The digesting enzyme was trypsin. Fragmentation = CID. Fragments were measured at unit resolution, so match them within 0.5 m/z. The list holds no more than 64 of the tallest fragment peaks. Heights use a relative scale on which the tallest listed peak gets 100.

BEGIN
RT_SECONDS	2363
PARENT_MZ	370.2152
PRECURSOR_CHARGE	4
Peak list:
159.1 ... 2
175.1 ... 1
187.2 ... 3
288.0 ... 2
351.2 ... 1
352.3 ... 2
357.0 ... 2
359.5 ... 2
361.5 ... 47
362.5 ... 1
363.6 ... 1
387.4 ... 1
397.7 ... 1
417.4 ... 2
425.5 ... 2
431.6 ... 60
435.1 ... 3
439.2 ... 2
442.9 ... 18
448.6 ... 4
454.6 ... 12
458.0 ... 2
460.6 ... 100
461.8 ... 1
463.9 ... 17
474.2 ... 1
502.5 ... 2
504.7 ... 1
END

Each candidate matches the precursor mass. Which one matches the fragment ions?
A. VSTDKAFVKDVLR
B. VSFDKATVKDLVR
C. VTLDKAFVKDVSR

Selected: A, VSTDKAFVKDVLR. How many b and y ions match? 12 for A, 7 for B and 6 for C.

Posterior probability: 99%
Interpreted peaks:
  187.2 b2+
  359.5 y9+++
  431.6 y11+++
  454.6 y12-H2O+++
  460.6 y12+++
  502.5 y4+